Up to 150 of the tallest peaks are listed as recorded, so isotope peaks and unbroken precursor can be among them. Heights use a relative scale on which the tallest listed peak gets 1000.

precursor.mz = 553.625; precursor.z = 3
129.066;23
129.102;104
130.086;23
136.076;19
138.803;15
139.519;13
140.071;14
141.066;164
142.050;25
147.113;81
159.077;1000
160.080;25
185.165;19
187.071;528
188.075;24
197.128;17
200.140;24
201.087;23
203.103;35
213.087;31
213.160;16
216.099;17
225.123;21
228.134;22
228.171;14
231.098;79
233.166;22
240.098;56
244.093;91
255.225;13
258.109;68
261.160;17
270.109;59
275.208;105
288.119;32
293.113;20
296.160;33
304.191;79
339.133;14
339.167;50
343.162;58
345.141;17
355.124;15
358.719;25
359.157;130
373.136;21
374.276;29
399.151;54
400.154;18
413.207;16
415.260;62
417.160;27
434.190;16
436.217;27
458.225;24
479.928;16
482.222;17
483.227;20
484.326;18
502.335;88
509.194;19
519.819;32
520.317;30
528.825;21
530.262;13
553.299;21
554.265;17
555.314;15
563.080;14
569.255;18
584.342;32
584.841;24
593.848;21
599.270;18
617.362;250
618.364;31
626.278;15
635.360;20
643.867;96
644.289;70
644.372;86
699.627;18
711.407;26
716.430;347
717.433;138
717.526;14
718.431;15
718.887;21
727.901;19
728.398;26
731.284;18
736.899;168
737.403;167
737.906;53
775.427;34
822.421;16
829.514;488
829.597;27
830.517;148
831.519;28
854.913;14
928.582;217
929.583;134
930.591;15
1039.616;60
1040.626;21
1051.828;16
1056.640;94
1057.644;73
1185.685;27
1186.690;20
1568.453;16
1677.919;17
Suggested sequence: DAGETEQVIVDQVKK
Match confidence: 99%
Close rivals: -
Modified residues: none | Theoretical neutral mass: 1657.8523 Da | Explained intensity: 83% | Bonds covered: 13 of 14 | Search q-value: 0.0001 | Neutral mass: 1657.853 Da
Peak assignments: internal AG 129.066; y1-H2O 129.102; y1-NH3 130.086; y1 147.113; a2 159.077; a2 M+1 160.080; internal VI-CO 185.165; b2 187.071; b2 M+1 188.075; internal QV-CO 200.140; internal ET-CO 203.103; internal ET-H2O 213.087; internal VI 213.160; a3 216.099; internal QV 228.134; internal VK 228.171; internal ET 231.098; internal EQ-H2O 240.098; b3 244.093; internal EQ 258.109; internal GET-H2O 270.109; y2 275.208; internal GET 288.119; internal VDQ 343.162; a4 345.141; b4-H2O 355.124; y6^2 358.719; internal TEQ 359.157; b4 373.136; y3 374.276; y7^2 415.260; internal GETE 417.160; internal TEQV 458.225; y4-H2O 484.326; y4 502.335; y9-H2O^2 519.819; y9-H2O^2 M+1 520.317; y9^2 528.825; y10-H2O^2 584.342; y10-H2O^2 M+1 584.841; y5 617.362; y5 M+1 618.364; y11-NH3^2 635.360; y11^2 643.867; y11^2 M+1 644.372; y6 716.430; y6 M+1 717.433; y6 M+2 718.431; y13-H2O^2 727.901; y13-H2O^2 M+1 728.398; b7 731.284; y13^2 736.899; y13^2 M+1 737.403; y13^2 M+2 737.906; y7 829.514; y7 M+1 830.517; y7 M+2 831.519; y8 928.582; y8 M+1 929.583; y8 M+2 930.591; y9-NH3 1039.616; y9-NH3 M+1 1040.626; y9 1056.640; y9 M+1 1057.644; y10 1185.685; y10 M+1 1186.690

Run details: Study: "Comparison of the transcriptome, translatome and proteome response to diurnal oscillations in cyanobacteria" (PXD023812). This sample is of Synechocystis sp. PCC 6803 substr. GT-I origin. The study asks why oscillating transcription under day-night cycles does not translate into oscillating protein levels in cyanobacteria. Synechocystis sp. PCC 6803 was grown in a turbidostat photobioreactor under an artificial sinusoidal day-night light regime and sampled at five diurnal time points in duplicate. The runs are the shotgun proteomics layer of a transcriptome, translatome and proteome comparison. Conditions of this sample: strain: PCC 6803 substrain GT-I; material: cells; medium: BG-11; setting: turbidostat photobioreactor, artificial day-night light regime, 7% CO2. Proteolysis: trypsin. Instrument used: Q Exactive HF. Fragmentation used: HCD.